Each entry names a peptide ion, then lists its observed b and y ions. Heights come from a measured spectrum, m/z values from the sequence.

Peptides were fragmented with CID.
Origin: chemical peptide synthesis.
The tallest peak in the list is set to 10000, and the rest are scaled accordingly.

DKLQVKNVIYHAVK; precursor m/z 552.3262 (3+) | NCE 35
> 159.113 / 13 "y3++"
> 179.110 / 20 "b3++"
> 243.140 / 92 "b4++"
> 244.129 / 627 "b2"
> 246.181 / 330 "y2"
> 309.174 / 216 "y5++"
> 317.218 / 420 "y3"
> 357.213 / 760 "b3"
> 365.716 / 447 "y6++"
> 413.743 / 515 "b7++"
> 415.250 / 545 "y7++"
> 454.277 / 1162 "y4"
> 463.277 / 1428 "b8++"
> 472.272 / 1212 "y8++"
> 485.272 / 719 "b4"
> 519.819 / 1500 "b9++"
> 536.319 / 1254 "y9++"
> 584.340 / 1802 "b5"
> 585.853 / 1216 "y10++"
> 601.351 / 311 "b10++"
> 617.341 / 5024 "y5"
> 649.883 / 1019 "y11++"
> 669.880 / 1010 "b11++"
> 705.399 / 1980 "b12++"
> 706.425 / 10000 "y12++"
> 712.435 / 1335 "b6"
> 730.425 / 4041 "y6"
> 754.933 / 5513 "b13++"
> 770.472 / 183 "y13++"
> 826.478 / 247 "b7"
> 829.493 / 930 "y7"
> 925.547 / 454 "b8"
> 943.536 / 801 "y8"
> 1038.631 / 130 "b9"
> 1071.631 / 102 "y9"
> 1170.699 / 90 "y10"
> 1201.694 / 47 "b10"

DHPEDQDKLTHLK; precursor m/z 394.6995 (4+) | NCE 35
> 127.050 / 8 "b2++"
> 133.090 / 1 "y3+++"
> 147.113 / 196 "y1"
> 199.132 / 242 "y3++"
> 204.467 / 12 "y5+++"
> 240.098 / 54 "b4++"
> 247.166 / 132 "y6+++"
> 249.655 / 42 "y4++"
> 253.093 / 2427 "b2"
> 260.197 / 294 "y2"
> 285.508 / 77 "y7+++"
> 297.611 / 101 "b5++"
> 306.197 / 331 "y5++"
> 322.470 / 2389 "b8+++"
> 328.194 / 801 "y8+++"
> 350.146 / 137 "b3"
> 360.165 / 88 "b9+++"
> 361.641 / 534 "b6++"
> 366.536 / 2496 "y9+++"
> 370.245 / 355 "y6++"
> 397.256 / 59 "y3"
> 409.551 / 66 "y10+++"
> 419.154 / 182 "b7++"
> 427.758 / 643 "y7++"
> 439.534 / 199 "b11+++"
> 441.902 / 10000 "y11+++"
> 477.228 / 514 "b12+++"
> 479.188 / 280 "b4"
> 483.202 / 856 "b8++"
> 487.588 / 41 "y12+++"
> 491.788 / 375 "y8++"
> 498.303 / 390 "y4"
> 539.744 / 106 "b9++"
> 549.301 / 377 "y9++"
> 590.267 / 198 "b10++"
> 594.215 / 436 "b5"
> 611.388 / 381 "y5"
> 613.822 / 208 "y10++"
> 658.797 / 35 "b11++"
> 662.349 / 23 "y11++"
> 722.274 / 20 "b6"
> 739.482 / 14 "y6"
> 837.301 / 60 "b7"
> 854.509 / 5 "y7"
> 965.396 / 17 "b8"

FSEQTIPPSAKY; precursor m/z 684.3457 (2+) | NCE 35
> 235.108 / 61 "b2"
> 310.176 / 159 "y2"
> 364.150 / 87 "b3"
> 381.213 / 150 "y3"
> 468.245 / 57 "y4"
> 492.209 / 343 "b4"
> 565.298 / 276 "y5"
> 567.295 / 122 "y10++"
> 593.257 / 377 "b5"
> 662.351 / 10000 "y6"
> 706.341 / 1946 "b6"
> 775.435 / 475 "y7"
> 803.393 / 71 "b7"
> 876.483 / 350 "y8"
> 900.446 / 29 "b8"
> 987.478 / 116 "b9"
> 1004.541 / 197 "y9"
> 1058.515 / 152 "b10"
> 1133.584 / 75 "y10"
> 1186.610 / 23 "b11"
> 1220.616 / 19 "y11"

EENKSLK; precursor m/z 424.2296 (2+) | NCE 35
> 147.113 / 3184 "y1"
> 238.166 / 41 "y4++"
> 251.119 / 1859 "b4++"
> 259.092 / 3394 "b2"
> 260.197 / 189 "y2"
> 294.635 / 1412 "b5++"
> 295.187 / 1107 "y5++"
> 347.229 / 3008 "y3"
> 351.177 / 2175 "b6++"
> 359.708 / 848 "y6++"
> 373.135 / 561 "b3"
> 475.324 / 398 "y4"
> 501.230 / 200 "b4"
> 588.262 / 1236 "b5"
> 589.367 / 1620 "y5"
> 701.346 / 10000 "b6"
> 718.409 / 1225 "y6"

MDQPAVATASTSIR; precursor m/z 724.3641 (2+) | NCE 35
> 247.075 / 215 "b2"
> 288.203 / 88 "y2"
> 375.133 / 2534 "b3"
> 375.235 / 2534 "y3"
> 453.256 / 17 "y9++"
> 472.186 / 128 "b4"
> 476.283 / 814 "y4"
> 488.775 / 54 "y10++"
> 537.301 / 1171 "y11++"
> 543.223 / 604 "b5"
> 563.315 / 1818 "y5"
> 601.330 / 1459 "y12++"
> 634.352 / 1744 "y6"
> 642.292 / 4014 "b6"
> 658.844 / 113 "y13++"
> 713.329 / 1344 "b7"
> 735.400 / 3398 "y7"
> 806.437 / 9492 "y8"
> 814.376 / 767 "b8"
> 885.413 / 1166 "b9"
> 905.505 / 1448 "y9"
> 972.445 / 416 "b10"
> 976.542 / 487 "y10"
> 1073.493 / 10000 "b11"
> 1073.595 / 10000 "y11"
> 1160.525 / 57 "b12"
> 1201.654 / 59 "y12"
> 1273.609 / 167 "b13"
> 1316.680 / 76 "y13"

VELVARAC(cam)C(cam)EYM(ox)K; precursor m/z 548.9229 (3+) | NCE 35
> 229.109 / 1145 "y3++"
> 229.118 / 1145 "b2"
> 294.148 / 52 "y2"
> 334.708 / 49 "b6++"
> 342.202 / 367 "b3"
> 370.227 / 39 "b7++"
> 373.646 / 80 "y5++"
> 441.271 / 200 "b4"
> 450.242 / 56 "b8++"
> 453.661 / 33 "y6++"
> 457.212 / 108 "y3"
> 489.180 / 67 "y7++"
> 512.308 / 126 "b5"
> 530.257 / 602 "b9++"
> 567.230 / 138 "y8++"
> 586.254 / 33 "y4"
> 594.779 / 36 "b10++"
> 602.749 / 1393 "y9++"
> 652.283 / 2179 "y10++"
> 668.409 / 20 "b6"
> 708.825 / 10000 "y11++"
> 739.446 / 75 "b7"
> 746.285 / 61 "y5"
> 749.828 / 61 "b12++"
> 773.347 / 1025 "y12++"
> 899.477 / 10 "b8"
> 906.315 / 36 "y6"
> 977.353 / 25 "y7"
> 1188.550 / 3 "b10"
> 1204.491 / 3 "y9"

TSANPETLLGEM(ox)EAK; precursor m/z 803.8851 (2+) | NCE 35
> 260.124 / 291 "b3"
> 347.193 / 195 "y3"
> 374.167 / 1648 "b4"
> 397.192 / 54 "y7++"
> 471.220 / 128 "b5"
> 494.228 / 822 "y4"
> 504.258 / 504 "y9++"
> 600.262 / 1761 "b6"
> 617.305 / 2959 "y11++"
> 623.271 / 967 "y5"
> 674.327 / 1316 "y12++"
> 680.292 / 8823 "y6"
> 701.310 / 1028 "b7"
> 709.845 / 779 "y13++"
> 753.361 / 279 "y14++"
> 793.376 / 4419 "y7"
> 814.394 / 673 "b8"
> 906.460 / 2322 "y8"
> 927.478 / 2185 "b9"
> 984.500 / 364 "b10"
> 1007.508 / 2028 "y9"
> 1113.542 / 379 "b11"
> 1136.550 / 676 "y10"
> 1233.603 / 10000 "y11"
> 1260.578 / 213 "b12"
> 1347.646 / 822 "y12"
> 1389.620 / 275 "b13"
> 1418.683 / 212 "y13"
> 1460.657 / 495 "b14"
> 1505.715 / 10 "y14"

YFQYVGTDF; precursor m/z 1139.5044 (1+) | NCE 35
> 382.161 / 113 "y3"
> 439.182 / 1735 "y4"
> 439.198 / 1735 "b3"
> 538.251 / 2025 "y5"
> 602.261 / 2537 "b4"
> 701.314 / 10000 "y6"
> 701.329 / 10000 "b5"
> 758.351 / 2125 "b6"
> 829.373 / 1141 "y7"
> 859.398 / 3162 "b7"
> 974.425 / 6182 "b8"
> 976.441 / 143 "y8"

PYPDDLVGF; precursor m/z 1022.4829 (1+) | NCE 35
> 322.176 / 13 "y3"
> 358.176 / 62 "b3"
> 435.260 / 71 "y4"
> 473.203 / 3101 "b4"
> 550.287 / 82 "y5"
> 588.230 / 3965 "b5"
> 665.314 / 50 "y6"
> 701.314 / 3052 "b6"
> 762.367 / 10000 "y7"
> 800.383 / 7847 "b7"
> 857.404 / 1686 "b8"
> 925.430 / 844 "y8"